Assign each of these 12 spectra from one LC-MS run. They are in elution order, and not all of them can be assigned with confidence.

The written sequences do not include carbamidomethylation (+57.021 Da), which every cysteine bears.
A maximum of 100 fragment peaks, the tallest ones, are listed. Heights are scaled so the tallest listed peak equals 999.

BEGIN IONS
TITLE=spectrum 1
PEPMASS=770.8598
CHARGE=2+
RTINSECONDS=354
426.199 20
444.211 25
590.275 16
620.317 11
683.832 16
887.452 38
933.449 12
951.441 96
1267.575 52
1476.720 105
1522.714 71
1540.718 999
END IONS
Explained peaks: {"444.211": "b5-H2O", "590.275": "b6", "620.317": "y5", "683.832": "y12++", "951.441": "y8", "1267.575": "y11", "1540.718": "prec"}
Possible peptides:
* SSVSTQPSM[+15.9949]KEESK (90%)

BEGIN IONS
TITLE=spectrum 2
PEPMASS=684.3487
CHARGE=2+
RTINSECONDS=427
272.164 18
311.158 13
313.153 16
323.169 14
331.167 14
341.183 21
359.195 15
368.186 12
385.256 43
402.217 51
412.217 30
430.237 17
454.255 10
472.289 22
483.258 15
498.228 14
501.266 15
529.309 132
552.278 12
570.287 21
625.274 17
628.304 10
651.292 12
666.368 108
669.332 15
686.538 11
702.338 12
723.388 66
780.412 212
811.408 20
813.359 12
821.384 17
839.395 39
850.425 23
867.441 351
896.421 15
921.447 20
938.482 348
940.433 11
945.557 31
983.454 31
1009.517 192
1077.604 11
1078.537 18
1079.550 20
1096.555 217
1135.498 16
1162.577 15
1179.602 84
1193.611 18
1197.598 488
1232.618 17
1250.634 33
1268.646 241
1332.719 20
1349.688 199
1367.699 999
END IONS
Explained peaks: {"272.164": "b3", "341.183": "b4-H2O", "359.195": "b4", "385.256": "y3", "412.217": "b5-H2O", "472.289": "y4", "483.258": "b6-H2O", "501.266": "b6", "529.309": "y5", "570.287": "b7-H2O", "666.368": "y6", "702.338": "b9", "723.388": "y7", "780.412": "y8", "811.408": "a10", "821.384": "b10-H2O", "839.395": "b10", "850.425": "y9-NH3", "867.441": "y9", "896.421": "b11", "921.447": "y10-NH3", "938.482": "y10", "983.454": "b12", "1009.517": "y11", "1078.537": "y12-H2O", "1096.555": "y12", "1179.602": "y13-H2O", "1197.598": "y13", "1250.634": "y14-H2O", "1268.646": "y14", "1367.699": "prec"}
Possible peptides:
* VATSAASGGHGSPLR (90%)

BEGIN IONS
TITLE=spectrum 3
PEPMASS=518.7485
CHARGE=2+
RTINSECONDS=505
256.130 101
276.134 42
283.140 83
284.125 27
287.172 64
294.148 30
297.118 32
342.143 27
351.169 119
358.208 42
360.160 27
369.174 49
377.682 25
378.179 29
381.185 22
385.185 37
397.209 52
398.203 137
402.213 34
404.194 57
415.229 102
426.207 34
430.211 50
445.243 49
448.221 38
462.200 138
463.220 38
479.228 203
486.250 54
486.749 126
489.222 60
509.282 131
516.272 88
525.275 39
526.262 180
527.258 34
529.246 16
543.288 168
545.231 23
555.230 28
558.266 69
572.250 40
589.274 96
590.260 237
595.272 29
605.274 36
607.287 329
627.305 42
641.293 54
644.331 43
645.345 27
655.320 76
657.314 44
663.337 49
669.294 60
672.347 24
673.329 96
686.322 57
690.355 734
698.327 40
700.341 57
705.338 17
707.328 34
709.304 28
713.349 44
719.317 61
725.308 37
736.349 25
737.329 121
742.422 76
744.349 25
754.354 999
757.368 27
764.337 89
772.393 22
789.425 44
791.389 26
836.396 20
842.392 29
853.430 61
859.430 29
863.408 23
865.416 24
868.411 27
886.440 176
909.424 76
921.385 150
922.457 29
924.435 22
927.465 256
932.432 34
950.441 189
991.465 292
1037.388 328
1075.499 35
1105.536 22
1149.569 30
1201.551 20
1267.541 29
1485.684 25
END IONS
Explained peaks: {"283.140": "b3", "369.174": "y6-NH3++", "377.682": "y6++", "529.246": "y4", "657.314": "y5", "737.329": "y6-NH3", "754.354": "y6", "922.457": "y8"}
Possible peptides:
* NPAPQCPPR (80%)

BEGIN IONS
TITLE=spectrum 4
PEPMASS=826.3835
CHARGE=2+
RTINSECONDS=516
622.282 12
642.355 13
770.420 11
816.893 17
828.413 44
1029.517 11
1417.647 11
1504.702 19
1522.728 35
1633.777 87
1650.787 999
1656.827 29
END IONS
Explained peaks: {"1504.702": "y13-H2O", "1522.728": "y13"}
Possible peptides:
* EDSVTEEKEIEESK (60%)
Another precursor seems to contribute: KYNTDCVQGLTHSK [z=2] - b5 622.282, y6 642.355, y7 770.420, y9 1029.517, b12 1417.647

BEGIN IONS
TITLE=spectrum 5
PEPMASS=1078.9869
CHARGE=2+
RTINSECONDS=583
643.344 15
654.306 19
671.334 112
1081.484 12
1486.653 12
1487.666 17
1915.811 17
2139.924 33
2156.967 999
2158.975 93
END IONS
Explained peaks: {"643.344": "a6", "654.306": "b6-NH3", "671.334": "b6", "1486.653": "y16", "1487.666": "y16 13C", "2156.967": "prec"}
Possible peptides:
* LEQSNVPEGPGSGTGDESSGPR (60%)

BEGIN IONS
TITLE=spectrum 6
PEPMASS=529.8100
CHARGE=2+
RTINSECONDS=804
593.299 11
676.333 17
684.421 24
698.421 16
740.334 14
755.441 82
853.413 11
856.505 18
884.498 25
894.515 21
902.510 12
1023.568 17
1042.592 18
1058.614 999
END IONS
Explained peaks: {"684.421": "b6", "698.421": "y6", "755.441": "y7", "856.505": "a8", "884.498": "b8", "894.515": "y8-NH3", "1058.614": "prec"}
Possible peptides:
* FRGPLLAER (90%)

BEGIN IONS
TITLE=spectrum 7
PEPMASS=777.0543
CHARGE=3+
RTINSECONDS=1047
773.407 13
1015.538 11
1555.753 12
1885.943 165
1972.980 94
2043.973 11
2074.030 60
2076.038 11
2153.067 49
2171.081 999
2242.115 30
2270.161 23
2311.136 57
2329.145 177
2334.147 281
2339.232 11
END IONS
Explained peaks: {"1885.943": "y15", "1972.980": "y16", "2074.030": "y17", "2153.067": "y18-H2O", "2171.081": "y18", "2242.115": "y19", "2329.145": "prec"}
Possible peptides:
* SAPTSPCDQELKELENNIRK (90%)

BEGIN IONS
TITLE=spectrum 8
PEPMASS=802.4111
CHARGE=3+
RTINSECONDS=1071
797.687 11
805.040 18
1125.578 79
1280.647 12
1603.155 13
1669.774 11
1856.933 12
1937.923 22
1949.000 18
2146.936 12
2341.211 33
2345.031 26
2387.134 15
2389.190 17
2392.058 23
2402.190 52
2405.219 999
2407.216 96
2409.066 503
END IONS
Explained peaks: {"1125.578": "y10", "1280.647": "b12", "1669.774": "y15", "1856.933": "b17", "2405.219": "prec"}
Possible peptides:
* GRPALQLPGQM[+15.9949]DPGWHVSSVTR (60%)

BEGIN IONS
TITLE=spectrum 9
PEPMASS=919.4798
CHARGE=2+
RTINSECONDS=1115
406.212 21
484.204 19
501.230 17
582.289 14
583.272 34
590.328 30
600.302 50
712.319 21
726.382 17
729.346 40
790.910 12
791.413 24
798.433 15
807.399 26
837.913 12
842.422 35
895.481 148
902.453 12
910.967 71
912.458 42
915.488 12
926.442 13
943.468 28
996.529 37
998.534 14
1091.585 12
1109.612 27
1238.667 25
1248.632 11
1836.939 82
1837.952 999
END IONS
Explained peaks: {"406.212": "y3", "484.204": "b5-NH3", "501.230": "b5", "582.289": "b6-H2O", "583.272": "b6-NH3", "590.328": "y5", "600.302": "b6", "712.319": "b7-NH3", "726.382": "y13++", "729.346": "b7", "790.910": "y14++", "798.433": "y7", "837.913": "b16-NH3++", "842.422": "b8", "895.481": "y8", "910.967": "prec-NH3++", "926.442": "b9-NH3", "943.468": "b9", "996.529": "y9", "1091.585": "y10-H2O", "1109.612": "y10", "1238.667": "y11", "1248.632": "b12", "1837.952": "prec"}
Possible peptides:
* SGLENVELTPHAAICVK (99%)

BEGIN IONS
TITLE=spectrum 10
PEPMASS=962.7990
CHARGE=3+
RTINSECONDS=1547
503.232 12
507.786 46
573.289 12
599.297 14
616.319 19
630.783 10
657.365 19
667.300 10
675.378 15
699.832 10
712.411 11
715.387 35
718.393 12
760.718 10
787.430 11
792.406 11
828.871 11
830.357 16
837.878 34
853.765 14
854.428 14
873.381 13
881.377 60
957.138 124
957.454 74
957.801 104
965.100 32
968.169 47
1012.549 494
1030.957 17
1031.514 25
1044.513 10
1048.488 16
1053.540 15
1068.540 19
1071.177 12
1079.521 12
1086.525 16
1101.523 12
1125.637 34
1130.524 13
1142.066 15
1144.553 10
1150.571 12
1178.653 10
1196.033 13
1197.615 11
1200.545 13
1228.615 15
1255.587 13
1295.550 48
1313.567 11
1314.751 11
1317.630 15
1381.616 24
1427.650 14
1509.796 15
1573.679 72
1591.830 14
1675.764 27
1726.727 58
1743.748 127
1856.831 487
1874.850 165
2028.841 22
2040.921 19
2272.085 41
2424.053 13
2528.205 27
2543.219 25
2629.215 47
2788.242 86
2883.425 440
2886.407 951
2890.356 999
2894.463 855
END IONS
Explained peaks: {"599.297": "y5-NH3", "616.319": "y5", "657.365": "y12++", "715.387": "y6", "787.430": "y14++", "828.871": "b14-H2O++", "837.878": "b14++", "881.377": "b15++", "957.138": "prec-NH3+++", "1012.549": "y9", "1068.540": "y19++", "1086.525": "b19++", "1125.637": "y10", "1255.587": "b22-NH3++", "1295.550": "b11-H2O", "1313.567": "b11", "1573.679": "b13", "1743.748": "b15-H2O", "1856.831": "b16-H2O", "1874.850": "b16", "2040.921": "b18-H2O", "2886.407": "prec"}
Possible peptides:
* RDACFTSLM[+15.9949]NTLM[+15.9949]TSLPSLVQQQGR (90%)

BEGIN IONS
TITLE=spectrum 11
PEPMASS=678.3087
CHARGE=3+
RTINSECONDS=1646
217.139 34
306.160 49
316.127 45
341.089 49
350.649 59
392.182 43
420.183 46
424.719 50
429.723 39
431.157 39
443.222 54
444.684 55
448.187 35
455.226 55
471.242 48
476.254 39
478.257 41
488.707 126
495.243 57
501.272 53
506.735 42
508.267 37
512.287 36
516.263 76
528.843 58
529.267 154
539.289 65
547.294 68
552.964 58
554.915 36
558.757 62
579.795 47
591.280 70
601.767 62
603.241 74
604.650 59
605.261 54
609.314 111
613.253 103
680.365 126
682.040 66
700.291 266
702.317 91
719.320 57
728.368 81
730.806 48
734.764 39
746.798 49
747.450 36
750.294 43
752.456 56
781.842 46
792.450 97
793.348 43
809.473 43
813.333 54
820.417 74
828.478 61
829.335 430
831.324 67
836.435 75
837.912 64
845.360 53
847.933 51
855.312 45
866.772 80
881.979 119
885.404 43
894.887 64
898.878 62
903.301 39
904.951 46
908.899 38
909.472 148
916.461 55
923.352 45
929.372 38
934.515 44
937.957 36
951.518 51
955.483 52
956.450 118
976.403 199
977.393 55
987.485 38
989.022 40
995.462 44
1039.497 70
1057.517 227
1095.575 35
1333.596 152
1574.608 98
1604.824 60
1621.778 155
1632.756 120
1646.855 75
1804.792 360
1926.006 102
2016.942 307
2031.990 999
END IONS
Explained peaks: {"306.160": "y2", "350.649": "y5++", "443.222": "b7++", "471.242": "b4", "488.707": "y7++", "529.267": "b9++", "613.253": "y4", "700.291": "y5", "702.317": "b12-NH3++", "781.842": "y12++", "829.335": "y6", "976.403": "y7", "1039.497": "b9-H2O", "1057.517": "b9", "1804.792": "y14"}
Possible peptides:
* DLLEREEATFESCFMR (99%)

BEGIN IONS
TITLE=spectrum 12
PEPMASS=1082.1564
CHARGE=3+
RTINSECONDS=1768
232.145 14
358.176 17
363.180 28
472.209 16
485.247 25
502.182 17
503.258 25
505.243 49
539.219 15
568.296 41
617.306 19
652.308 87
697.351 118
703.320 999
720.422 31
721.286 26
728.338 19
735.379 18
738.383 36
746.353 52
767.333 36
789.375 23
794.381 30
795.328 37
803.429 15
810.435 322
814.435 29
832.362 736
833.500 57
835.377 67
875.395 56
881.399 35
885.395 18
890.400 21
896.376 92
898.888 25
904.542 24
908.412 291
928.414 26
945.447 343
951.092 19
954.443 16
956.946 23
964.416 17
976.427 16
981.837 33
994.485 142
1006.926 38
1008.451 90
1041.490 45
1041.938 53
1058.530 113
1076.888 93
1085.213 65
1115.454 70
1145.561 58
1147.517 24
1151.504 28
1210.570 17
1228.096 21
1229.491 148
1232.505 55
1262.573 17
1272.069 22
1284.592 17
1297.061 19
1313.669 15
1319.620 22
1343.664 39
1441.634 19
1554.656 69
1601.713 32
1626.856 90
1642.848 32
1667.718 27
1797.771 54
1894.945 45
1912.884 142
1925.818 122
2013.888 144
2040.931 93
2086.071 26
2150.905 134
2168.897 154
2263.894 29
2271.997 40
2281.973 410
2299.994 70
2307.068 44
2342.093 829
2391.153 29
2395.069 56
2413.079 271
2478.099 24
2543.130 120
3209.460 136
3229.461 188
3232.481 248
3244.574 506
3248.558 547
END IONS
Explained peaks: {"232.145": "y2", "358.176": "b3", "363.180": "y3", "505.243": "b4", "568.296": "internal-PDLLE", "652.308": "b5", "703.320": "y6", "767.333": "b6", "789.375": "y14++", "832.362": "y7", "896.376": "b7", "928.414": "y8-NH3", "945.447": "y8", "1041.490": "y9-NH3", "1058.530": "y9", "1145.561": "y10", "1229.491": "b10", "1297.061": "y23++", "1319.620": "y12", "1554.656": "b13", "1667.718": "b14", "1925.818": "b16", "2168.897": "b19-H2O", "2271.997": "a20", "2281.973": "b20-H2O", "2299.994": "b20", "2395.069": "b21-H2O", "2413.079": "b21", "2478.099": "y22"}
Possible peptides:
* TQQFFDEM[+15.9949]ADPDLLEESSSLLEPNEMGR (99%)

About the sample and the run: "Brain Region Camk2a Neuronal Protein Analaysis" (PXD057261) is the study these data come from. Sample: Mus musculus. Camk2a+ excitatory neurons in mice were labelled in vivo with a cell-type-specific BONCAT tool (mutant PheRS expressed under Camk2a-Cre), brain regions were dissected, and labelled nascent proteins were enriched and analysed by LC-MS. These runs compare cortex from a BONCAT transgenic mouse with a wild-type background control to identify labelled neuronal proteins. The sample: extract: BONCAT-labelled protein enrichment (DBCO beads). Protein cleavage by trypsin. The data come from timsTOF Pro.